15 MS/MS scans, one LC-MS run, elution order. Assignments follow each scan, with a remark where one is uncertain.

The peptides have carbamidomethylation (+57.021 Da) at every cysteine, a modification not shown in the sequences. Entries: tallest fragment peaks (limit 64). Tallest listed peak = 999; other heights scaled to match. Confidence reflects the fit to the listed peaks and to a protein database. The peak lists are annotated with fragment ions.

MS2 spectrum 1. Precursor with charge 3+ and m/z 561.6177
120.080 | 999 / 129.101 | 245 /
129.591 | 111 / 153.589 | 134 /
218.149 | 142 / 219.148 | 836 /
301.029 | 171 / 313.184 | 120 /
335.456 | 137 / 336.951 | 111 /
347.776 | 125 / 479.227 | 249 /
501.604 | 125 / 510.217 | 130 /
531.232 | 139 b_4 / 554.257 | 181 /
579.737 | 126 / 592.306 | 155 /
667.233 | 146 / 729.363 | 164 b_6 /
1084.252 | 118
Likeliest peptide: CDRVVVLSEYMRR
Certainty: tentative, 60%
Other possibilities: FVQALQHEHLTCAK picked at isotope +1, speculative, 15%; anything else, speculative, 25%

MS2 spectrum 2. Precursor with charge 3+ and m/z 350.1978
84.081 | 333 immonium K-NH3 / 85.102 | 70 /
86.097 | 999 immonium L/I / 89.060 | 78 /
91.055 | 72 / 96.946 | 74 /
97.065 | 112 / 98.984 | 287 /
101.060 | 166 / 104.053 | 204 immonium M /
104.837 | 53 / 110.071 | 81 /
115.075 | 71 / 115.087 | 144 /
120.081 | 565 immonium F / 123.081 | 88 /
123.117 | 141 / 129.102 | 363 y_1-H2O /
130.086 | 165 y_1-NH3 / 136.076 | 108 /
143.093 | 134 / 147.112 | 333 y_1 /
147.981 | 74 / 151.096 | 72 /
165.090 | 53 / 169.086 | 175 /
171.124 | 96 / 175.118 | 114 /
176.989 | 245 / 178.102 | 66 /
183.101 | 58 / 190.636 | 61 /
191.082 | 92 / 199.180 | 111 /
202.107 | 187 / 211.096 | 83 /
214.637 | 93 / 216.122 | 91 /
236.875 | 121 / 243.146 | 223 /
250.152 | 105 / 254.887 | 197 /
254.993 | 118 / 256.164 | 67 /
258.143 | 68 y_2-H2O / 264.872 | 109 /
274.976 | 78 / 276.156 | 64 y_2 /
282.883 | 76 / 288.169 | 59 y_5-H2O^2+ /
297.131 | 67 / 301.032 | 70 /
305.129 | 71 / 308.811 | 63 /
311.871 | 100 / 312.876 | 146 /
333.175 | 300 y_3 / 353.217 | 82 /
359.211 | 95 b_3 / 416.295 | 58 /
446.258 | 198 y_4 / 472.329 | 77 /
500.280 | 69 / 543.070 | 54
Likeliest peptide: MKVPFLGEK
Certainty: fair, 75%
Other possibilities: anything else, speculative, 25%

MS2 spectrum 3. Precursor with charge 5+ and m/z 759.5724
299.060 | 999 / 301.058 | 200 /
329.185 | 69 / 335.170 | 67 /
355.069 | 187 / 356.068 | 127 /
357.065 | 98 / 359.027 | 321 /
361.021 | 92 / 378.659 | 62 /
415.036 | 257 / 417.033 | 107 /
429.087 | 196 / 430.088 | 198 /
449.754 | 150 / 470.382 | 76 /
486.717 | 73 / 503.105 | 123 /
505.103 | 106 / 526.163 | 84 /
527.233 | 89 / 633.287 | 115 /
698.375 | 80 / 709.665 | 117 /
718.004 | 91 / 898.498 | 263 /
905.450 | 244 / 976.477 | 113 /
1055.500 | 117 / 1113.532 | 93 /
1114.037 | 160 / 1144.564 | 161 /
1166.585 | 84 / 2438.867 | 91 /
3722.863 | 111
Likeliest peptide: no reliable match

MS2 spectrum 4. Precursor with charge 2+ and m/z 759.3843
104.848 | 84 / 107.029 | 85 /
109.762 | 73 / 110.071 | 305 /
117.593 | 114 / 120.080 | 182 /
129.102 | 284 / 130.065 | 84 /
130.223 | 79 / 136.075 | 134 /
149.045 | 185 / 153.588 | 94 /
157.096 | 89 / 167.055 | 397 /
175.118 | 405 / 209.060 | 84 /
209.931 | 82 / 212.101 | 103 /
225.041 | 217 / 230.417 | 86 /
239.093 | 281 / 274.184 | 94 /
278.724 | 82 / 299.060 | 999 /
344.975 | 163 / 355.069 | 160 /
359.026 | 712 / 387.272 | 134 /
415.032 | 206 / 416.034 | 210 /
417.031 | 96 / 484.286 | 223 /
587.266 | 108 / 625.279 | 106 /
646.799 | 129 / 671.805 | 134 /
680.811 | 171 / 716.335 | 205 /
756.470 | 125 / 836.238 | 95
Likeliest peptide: no reliable match

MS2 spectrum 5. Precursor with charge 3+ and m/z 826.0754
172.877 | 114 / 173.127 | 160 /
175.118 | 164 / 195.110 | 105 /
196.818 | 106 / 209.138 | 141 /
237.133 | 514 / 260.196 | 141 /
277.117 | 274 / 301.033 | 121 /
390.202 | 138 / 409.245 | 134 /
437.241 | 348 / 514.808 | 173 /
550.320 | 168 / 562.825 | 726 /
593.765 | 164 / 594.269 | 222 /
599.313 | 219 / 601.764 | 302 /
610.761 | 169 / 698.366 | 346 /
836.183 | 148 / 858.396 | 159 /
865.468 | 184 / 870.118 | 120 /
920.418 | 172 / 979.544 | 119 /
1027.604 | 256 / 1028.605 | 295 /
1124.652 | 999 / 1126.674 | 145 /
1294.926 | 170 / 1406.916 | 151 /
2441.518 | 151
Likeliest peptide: no confident match

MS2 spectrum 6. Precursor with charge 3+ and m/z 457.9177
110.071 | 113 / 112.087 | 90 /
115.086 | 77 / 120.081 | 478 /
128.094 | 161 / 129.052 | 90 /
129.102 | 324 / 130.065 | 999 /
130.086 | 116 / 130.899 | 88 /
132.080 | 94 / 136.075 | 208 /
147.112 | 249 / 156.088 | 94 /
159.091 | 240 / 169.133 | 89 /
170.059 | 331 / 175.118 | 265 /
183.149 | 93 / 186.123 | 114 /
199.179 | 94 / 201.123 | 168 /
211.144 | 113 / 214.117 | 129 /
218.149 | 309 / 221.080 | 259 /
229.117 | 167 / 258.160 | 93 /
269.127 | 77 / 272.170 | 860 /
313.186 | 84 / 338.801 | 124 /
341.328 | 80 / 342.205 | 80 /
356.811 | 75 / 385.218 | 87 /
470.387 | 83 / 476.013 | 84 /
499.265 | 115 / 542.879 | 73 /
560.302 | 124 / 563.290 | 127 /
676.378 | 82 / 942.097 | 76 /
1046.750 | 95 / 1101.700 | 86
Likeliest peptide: no reliable match

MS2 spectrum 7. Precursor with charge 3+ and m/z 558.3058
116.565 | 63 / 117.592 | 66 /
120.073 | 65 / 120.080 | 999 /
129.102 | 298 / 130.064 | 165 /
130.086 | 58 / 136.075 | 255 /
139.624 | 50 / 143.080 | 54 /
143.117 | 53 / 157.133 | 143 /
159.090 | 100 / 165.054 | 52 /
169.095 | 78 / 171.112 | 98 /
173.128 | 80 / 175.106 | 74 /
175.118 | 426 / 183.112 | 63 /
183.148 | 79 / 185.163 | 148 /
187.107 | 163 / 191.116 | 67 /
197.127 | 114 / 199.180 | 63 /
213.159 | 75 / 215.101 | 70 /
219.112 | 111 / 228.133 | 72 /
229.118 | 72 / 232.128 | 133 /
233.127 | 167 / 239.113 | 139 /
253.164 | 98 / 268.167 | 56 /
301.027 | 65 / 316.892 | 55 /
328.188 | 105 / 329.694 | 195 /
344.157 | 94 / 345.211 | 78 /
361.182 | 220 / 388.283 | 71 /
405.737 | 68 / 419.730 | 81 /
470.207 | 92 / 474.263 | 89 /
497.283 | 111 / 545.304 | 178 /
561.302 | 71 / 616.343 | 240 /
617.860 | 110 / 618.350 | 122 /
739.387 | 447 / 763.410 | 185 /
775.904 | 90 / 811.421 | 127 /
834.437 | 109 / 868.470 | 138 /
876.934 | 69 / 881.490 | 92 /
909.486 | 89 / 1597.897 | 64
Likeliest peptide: no confident match

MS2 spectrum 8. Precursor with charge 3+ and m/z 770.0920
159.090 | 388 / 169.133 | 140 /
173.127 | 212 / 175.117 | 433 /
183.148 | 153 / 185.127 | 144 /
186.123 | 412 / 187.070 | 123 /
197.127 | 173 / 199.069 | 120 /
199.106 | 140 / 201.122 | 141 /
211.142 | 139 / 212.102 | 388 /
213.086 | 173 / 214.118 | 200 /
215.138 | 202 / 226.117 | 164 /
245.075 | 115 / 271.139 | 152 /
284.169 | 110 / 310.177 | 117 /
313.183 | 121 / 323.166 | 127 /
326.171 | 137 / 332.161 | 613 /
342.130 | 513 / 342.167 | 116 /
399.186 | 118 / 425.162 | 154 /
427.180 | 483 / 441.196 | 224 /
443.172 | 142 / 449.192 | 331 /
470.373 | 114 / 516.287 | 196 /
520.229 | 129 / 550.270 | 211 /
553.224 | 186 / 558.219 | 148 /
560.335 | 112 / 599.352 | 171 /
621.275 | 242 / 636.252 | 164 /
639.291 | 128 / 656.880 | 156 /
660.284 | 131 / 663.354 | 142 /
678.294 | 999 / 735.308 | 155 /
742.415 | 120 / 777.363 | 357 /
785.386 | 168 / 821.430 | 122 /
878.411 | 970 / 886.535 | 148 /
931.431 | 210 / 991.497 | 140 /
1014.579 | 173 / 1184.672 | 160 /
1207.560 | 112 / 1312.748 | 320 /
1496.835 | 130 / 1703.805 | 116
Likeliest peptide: none found

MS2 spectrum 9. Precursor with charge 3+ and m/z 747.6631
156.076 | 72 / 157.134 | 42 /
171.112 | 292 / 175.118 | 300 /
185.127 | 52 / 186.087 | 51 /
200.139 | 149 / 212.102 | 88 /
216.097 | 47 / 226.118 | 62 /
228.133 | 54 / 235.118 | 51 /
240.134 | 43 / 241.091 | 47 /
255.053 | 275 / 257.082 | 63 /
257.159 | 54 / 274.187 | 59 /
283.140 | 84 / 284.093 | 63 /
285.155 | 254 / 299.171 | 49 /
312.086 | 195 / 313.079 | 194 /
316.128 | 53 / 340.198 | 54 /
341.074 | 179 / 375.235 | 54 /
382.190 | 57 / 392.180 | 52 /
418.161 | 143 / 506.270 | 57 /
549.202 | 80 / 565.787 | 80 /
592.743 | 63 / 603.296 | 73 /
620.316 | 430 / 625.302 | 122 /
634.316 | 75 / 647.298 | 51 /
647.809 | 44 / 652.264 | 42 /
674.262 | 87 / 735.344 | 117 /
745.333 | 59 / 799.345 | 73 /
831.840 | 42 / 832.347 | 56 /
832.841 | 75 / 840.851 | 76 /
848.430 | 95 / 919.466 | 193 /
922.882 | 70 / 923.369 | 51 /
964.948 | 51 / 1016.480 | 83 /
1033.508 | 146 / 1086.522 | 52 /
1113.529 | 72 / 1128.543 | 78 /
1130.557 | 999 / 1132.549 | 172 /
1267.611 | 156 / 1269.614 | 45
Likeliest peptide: no peptide assigned

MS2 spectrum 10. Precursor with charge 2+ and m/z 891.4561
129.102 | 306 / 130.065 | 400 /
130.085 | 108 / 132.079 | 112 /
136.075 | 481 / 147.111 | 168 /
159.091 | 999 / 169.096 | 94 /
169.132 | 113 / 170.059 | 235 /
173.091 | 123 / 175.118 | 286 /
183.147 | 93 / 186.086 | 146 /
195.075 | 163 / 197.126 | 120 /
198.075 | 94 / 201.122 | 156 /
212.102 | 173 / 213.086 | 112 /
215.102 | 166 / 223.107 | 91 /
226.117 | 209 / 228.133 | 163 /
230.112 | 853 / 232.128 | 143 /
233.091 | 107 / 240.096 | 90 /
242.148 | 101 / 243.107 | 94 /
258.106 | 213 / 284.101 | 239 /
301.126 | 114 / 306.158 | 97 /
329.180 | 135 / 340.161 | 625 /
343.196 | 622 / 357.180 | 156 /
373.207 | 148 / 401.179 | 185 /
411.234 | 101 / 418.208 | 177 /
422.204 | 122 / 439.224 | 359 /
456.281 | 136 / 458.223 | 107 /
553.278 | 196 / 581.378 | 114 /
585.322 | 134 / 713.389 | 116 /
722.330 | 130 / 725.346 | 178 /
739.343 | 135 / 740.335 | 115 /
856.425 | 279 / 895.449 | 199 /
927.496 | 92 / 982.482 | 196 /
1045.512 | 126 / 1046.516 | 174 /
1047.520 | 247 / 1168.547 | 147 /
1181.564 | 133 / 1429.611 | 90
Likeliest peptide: unassigned

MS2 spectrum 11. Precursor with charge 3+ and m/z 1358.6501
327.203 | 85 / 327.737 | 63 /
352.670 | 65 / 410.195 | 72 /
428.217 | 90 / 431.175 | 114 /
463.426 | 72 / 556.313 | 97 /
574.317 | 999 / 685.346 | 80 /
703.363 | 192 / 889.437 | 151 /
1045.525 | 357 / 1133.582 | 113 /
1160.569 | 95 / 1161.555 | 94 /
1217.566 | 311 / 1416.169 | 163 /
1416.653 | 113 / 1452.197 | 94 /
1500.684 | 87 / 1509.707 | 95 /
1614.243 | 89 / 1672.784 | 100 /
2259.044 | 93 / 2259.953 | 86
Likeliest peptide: unknown

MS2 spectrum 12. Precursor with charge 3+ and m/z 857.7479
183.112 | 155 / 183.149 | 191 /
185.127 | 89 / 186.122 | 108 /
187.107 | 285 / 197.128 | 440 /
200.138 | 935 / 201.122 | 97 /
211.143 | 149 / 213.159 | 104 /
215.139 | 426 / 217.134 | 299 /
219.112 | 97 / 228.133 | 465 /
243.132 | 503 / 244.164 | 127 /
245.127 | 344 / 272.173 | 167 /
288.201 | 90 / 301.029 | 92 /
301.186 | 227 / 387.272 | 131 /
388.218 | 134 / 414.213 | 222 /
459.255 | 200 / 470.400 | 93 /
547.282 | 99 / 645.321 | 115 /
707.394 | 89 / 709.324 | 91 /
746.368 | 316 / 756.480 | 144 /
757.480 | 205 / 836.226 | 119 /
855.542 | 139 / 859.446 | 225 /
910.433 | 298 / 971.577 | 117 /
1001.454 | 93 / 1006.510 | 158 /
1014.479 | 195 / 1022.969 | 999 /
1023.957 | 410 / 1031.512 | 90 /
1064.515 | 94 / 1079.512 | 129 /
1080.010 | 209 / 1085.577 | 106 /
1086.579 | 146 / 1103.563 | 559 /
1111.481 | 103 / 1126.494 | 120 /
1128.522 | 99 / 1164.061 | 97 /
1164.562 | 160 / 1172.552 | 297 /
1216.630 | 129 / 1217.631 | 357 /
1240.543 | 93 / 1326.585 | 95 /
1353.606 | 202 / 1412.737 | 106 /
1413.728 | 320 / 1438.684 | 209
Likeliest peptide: not identified

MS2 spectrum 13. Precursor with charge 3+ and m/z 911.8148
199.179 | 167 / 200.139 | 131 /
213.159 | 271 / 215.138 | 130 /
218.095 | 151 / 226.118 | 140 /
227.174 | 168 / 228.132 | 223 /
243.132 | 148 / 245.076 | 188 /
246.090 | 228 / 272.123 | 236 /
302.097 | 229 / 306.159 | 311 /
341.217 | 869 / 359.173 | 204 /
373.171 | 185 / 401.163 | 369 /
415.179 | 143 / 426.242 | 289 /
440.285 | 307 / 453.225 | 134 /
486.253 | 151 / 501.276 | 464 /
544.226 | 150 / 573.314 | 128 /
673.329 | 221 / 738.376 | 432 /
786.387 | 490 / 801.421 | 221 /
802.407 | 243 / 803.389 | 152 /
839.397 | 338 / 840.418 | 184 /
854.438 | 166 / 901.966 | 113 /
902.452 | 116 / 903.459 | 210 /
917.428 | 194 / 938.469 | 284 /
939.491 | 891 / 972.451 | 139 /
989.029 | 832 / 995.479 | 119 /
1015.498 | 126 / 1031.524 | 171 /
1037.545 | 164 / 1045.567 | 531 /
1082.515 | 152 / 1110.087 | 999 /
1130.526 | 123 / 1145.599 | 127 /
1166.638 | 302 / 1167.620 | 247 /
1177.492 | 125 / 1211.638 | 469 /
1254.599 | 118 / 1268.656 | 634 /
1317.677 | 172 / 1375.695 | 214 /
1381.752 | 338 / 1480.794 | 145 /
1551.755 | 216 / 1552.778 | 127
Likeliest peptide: not identified

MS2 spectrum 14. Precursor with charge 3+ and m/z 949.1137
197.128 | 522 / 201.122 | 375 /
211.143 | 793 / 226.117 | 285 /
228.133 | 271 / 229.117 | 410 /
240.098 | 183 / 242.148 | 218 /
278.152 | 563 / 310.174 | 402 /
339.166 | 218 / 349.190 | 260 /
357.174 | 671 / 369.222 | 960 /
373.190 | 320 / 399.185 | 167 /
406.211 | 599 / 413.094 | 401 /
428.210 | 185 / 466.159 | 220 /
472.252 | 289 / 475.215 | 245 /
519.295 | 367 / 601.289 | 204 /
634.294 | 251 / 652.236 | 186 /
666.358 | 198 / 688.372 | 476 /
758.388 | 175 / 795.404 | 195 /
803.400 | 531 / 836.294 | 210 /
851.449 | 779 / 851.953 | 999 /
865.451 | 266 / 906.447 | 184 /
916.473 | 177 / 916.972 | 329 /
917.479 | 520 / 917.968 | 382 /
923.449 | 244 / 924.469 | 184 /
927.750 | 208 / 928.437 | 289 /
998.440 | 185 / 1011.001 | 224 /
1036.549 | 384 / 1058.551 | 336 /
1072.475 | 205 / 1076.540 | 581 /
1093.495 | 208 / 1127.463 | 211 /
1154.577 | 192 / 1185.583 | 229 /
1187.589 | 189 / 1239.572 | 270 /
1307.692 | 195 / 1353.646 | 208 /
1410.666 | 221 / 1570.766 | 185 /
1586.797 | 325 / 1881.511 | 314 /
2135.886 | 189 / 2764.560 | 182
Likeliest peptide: not identified

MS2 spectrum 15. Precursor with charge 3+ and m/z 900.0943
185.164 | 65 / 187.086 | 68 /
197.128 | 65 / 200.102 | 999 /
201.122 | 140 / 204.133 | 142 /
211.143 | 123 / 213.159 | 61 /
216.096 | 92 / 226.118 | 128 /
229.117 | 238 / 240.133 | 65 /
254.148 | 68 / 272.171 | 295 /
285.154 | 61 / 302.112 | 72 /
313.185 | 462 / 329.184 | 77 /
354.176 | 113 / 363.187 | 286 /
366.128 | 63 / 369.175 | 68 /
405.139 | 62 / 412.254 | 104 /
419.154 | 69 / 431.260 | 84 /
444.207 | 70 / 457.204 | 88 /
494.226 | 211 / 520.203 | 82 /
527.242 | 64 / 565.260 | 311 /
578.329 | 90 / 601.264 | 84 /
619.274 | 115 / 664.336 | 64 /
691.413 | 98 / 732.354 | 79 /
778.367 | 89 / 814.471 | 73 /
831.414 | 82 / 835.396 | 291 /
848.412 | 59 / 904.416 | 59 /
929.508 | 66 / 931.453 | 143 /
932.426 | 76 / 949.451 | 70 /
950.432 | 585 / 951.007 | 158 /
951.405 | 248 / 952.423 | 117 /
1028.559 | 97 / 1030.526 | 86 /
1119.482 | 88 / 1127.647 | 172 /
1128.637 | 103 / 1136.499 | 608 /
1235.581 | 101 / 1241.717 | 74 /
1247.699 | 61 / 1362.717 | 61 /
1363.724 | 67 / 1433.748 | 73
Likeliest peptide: not identified
Part of the spectrum fits: LDFSSM(ox)TPQQLADEGEKIIFGGIGK (3+, m/z 899.78): y_2 204.133, b_2 229.117, y_5 431.260, y_6 578.329, y_7 691.413, y_12 1247.699, y_13 1362.717

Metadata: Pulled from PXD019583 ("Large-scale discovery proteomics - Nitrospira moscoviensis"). Species sampled: Nitrospira moscoviensis. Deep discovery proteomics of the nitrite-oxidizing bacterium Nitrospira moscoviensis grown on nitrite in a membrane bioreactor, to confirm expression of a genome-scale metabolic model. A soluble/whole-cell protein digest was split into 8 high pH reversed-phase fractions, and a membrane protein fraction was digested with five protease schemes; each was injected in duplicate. Sample details: run type: fraction series; strain: M-1; genome: NZ_CP011801.1; material: cells; medium: NOB mineral salts medium with nitrite; setting: membrane bioreactor, steady state; extract: soluble protein fraction, high pH reversed-phase fractionated; fraction: high pH fraction 6. Enzyme used for proteolysis: trypsin. For these measurements the instrument was Q Exactive.